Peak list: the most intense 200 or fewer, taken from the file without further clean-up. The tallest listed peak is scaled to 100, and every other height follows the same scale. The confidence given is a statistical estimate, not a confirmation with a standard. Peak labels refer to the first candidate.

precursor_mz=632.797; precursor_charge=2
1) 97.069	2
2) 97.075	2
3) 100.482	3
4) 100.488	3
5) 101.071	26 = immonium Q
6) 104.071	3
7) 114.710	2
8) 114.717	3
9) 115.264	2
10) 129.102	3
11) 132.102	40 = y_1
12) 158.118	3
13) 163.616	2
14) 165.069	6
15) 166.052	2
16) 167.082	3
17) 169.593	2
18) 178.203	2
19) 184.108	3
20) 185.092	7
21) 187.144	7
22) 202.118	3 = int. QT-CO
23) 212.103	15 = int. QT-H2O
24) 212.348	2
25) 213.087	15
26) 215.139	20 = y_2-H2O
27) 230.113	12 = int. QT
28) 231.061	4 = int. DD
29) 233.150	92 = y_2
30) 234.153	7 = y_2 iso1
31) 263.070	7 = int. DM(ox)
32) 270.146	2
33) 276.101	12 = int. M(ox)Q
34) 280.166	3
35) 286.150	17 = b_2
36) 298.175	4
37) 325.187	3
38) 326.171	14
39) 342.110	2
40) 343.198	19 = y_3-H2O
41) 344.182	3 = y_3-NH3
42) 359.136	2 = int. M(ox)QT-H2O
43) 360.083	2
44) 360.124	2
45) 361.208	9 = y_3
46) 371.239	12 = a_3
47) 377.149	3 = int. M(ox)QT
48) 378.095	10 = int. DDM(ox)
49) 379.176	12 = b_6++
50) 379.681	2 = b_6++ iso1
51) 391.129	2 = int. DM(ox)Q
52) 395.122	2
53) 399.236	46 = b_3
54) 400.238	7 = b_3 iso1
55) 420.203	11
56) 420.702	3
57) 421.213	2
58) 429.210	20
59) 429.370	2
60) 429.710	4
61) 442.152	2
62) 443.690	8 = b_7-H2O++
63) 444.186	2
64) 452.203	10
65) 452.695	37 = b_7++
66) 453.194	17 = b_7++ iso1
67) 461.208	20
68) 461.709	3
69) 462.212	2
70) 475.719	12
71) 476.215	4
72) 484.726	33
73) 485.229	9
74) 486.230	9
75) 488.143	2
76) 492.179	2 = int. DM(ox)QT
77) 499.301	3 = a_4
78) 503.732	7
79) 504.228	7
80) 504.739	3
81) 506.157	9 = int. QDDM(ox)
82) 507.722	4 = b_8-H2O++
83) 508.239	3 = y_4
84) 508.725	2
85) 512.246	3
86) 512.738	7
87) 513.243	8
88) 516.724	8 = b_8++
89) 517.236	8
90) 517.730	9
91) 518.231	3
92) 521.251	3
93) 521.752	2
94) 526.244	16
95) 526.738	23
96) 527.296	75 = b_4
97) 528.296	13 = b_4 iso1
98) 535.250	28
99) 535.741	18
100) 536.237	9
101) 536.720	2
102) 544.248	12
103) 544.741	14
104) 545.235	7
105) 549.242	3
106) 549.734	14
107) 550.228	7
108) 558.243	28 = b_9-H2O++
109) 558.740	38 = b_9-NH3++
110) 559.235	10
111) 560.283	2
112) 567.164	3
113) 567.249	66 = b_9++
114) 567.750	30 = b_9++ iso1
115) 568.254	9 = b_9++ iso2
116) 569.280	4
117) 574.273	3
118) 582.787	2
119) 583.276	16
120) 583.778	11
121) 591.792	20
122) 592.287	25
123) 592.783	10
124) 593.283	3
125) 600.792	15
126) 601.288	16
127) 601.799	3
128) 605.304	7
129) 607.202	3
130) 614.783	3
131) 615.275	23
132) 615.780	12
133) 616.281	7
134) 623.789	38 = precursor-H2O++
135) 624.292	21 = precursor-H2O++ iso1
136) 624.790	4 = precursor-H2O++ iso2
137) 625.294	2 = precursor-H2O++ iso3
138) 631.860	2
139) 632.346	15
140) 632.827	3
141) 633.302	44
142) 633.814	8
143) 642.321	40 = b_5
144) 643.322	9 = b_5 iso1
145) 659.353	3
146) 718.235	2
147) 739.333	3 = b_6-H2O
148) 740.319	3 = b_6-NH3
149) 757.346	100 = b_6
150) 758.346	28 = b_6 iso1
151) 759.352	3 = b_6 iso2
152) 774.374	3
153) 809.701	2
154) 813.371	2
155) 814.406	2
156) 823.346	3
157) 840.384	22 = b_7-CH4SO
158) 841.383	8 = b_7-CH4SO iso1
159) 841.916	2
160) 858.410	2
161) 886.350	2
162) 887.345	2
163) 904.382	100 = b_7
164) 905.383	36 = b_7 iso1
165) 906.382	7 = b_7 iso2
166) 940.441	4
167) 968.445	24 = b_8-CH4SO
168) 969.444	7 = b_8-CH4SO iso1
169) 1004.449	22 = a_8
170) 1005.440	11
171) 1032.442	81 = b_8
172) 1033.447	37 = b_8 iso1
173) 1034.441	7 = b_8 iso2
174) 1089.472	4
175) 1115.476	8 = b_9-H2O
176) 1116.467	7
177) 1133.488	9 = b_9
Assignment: REIQDDM(ox)QTL (near certain, 99%)
Modified residues: oxidation on M7 | Chemical formula: C50H85N15O21S | Cleavages seen: 8 of 9 | Protein: Structural maintenance of chromosomes flexible hinge domain-containing protein 1 (SMCHD1, A6NHR9) | Precursor neutral mass: 1263.579 Da | Order taken from the database: R1-E2

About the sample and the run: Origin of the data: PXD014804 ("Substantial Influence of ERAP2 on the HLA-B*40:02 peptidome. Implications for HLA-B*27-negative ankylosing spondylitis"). The analysed material came from Homo sapiens. The sample: strain: HMy2.C1R transfected with HLA-B*40:02; material: B lymphoblastoid cells; extract: HLA class I-bound peptides (W6/32 immunoaffinity, acid elution). The peptides were analyzed without enzymatic digestion. These are HCD spectra acquired on Q Exactive.